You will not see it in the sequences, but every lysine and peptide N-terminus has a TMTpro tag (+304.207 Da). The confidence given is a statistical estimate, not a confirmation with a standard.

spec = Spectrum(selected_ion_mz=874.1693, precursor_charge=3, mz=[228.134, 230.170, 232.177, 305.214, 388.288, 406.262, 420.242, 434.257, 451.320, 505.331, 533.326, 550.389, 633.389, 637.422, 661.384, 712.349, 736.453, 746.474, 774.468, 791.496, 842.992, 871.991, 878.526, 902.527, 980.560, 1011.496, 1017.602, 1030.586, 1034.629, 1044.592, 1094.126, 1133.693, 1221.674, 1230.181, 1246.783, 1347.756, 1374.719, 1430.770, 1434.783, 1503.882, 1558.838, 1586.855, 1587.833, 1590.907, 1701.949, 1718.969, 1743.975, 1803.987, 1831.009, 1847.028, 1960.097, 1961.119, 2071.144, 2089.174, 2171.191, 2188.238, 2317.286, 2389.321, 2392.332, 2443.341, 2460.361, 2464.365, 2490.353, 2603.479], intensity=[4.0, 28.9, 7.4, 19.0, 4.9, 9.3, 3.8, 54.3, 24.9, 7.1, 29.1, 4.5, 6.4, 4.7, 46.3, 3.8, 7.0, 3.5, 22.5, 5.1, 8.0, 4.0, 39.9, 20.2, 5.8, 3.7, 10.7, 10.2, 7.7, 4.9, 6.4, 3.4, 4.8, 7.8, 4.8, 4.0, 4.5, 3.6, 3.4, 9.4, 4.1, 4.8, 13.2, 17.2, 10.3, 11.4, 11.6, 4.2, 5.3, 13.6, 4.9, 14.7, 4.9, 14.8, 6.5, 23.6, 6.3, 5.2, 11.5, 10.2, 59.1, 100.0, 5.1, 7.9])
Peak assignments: 451.320 (y_1) | 550.389 (y_2) | 637.422 (y_3) | 1503.882 (y_12) | 1590.907 (y_13) | 1718.969 (y_14) | 1847.028 (y_15) | 980.560 (y_16^2) | 1044.592 (y_17^2) | 1094.126 (y_18^2) | 434.257 (b_1) | 533.326 (b_2) | 661.384 (b_3) | 774.468 (b_4) | 902.527 (b_5) | 1030.586 (b_6) | 1701.949 (y_14-17) | 406.262 (a_1) | 505.331 (a_2) | 633.389 (a_3) | 746.474 (a_4) | 305.214 (intact tag)
Possible identities:
  Q[+0.9840]VQLQQSGSELVRPGASVK: 0.99
Modified residues: deamidation on Q1
Elemental formula: C101[13C]14H196N28[15N]4O36
Calculated mass: 2619.4841 Da
Precursor mass error: +0.7 ppm
Explained intensity: 41%
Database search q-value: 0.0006
Protein: ScFv 6H8 protein (scFv 6H8, Q7TQM2)
Order taken from the database: G8-A16

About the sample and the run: The sample was sourced from Mus musculus. Sample conditions: strain: C57BL/6J; genotype: wild type; mixed in run: ages 6, 15, 24 and 30 months. Proteins were digested with trypsin. The measurements were made on Orbitrap Fusion Lumos.